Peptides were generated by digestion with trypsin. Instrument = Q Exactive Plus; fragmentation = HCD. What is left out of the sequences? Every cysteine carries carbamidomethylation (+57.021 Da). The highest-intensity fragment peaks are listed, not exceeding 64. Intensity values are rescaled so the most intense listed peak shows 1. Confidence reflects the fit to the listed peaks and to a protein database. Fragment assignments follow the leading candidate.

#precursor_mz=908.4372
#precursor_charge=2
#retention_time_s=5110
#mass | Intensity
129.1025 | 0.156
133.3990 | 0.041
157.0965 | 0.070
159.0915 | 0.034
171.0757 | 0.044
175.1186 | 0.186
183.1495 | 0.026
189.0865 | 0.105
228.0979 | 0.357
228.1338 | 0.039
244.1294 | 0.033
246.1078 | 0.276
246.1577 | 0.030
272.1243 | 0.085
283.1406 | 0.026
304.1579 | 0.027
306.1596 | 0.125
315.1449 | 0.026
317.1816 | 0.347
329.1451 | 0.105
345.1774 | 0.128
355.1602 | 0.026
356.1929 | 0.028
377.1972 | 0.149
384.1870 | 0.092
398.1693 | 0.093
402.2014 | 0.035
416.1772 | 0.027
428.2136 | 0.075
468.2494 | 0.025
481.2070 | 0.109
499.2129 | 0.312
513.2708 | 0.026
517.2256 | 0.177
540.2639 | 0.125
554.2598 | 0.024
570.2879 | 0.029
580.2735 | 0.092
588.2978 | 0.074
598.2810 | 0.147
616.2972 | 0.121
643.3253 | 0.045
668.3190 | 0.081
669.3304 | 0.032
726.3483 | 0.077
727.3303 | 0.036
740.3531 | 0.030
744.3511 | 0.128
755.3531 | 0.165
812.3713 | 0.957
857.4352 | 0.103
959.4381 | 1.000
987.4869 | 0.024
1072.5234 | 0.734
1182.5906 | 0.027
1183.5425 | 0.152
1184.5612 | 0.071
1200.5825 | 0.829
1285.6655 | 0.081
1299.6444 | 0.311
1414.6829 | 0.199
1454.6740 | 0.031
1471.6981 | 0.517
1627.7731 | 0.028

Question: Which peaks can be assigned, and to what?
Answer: y1 175.12 | y2 306.16 | y3 377.20 | y4 540.26 | y5 668.32 | y6 755.35 | y7 812.37 | y8 959.44 | y9 1072.52 | y10 1200.58 | y11 1299.64 | y12 1414.68 | y13 1471.70 | y15 1627.77 | b2 189.09 | b3 246.11 | b4 345.18 | b5 402.20 | b6 517.23 | b7 616.30 | b8 744.35 | b9 857.44 | y10-17 1183.54 | y13-17 1454.67 | b2-18 171.08 | b3-18 228.10 | b5-18 384.19 | b6-18 499.21 | b7-18 598.28 | b8-18 726.35 | b8-17 727.33 | b10-17 987.49 | a4 317.18 | a7 588.30 | int. GV-28 129.10 | int. GV 157.10 | int. VQ 228.13 | int. SGV 244.13 | int. VGD 272.12 | int. GVGD 329.15

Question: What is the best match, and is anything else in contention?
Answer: TSGVGDVQLFGSQYAMR
Assignment confidence: near certain, 99%
Runners-up: none found

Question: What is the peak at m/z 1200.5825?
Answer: m/z 1200.5825 is labelled y10, which refers to the last 10 residues (QLFGSQYAMR), charge 1+.

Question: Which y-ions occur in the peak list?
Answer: y1, y2, y3, y4, y5, y6, y7, y8, y9, y10, y11, y12, y13 and y15.